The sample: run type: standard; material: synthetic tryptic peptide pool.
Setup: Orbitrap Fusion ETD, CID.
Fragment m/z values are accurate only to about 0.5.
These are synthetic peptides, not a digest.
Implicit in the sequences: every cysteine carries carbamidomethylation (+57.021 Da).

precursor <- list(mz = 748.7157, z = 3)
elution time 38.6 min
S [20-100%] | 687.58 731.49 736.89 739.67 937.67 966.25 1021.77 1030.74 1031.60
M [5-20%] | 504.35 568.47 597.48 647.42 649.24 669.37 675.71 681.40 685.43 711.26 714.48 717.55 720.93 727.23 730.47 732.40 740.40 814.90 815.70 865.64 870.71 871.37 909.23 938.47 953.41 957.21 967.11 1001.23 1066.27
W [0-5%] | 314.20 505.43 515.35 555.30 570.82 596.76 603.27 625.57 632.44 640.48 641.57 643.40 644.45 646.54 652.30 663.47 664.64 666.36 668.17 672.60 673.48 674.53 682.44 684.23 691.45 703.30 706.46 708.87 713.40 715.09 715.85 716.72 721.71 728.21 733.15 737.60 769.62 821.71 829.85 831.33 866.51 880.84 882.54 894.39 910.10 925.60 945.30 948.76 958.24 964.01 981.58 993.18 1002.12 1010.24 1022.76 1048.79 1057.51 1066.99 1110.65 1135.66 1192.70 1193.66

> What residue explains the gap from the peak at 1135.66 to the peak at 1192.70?
That is a gap of 57.04, so it matches glycine (G) (residue mass 57.02).

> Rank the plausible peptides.
LAEGGSTEAHVGPGSYQVPFLK [very high]

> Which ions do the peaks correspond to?
1030.74: y(20)²⁺, 966.25: y(19)²⁺, 937.67: y(18)²⁺, 687.58: y(20)³⁺, 731.49: y(6), 865.64: y(16)²⁺, 1066.27: y(21)²⁺, 909.23: y(17)²⁺, 504.35: y(4), 957.21: y(19)-H2O²⁺, 711.26: y(21)³⁺, 675.71: b(15)²⁺, 870.71: b(18)²⁺, 568.47: y(10)²⁺, 732.40: y(6)+i, 953.41: b(10), 505.43: y(4)+i, 1192.70: y(11), 1193.66: y(11)+i, 314.20: b(3), 981.58: y(8), 1135.66: y(10), 515.35: b(6)

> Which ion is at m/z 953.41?
The ion observed at m/z 953.41 is b(10). It represents the first 10 residues (LAEGGSTEAH), charge 1+.

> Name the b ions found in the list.
b3, b6, b10, b15 and b18.

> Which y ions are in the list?
y4, y6, y8, y10, y11, y16, y17, y18, y19, y20 and y21.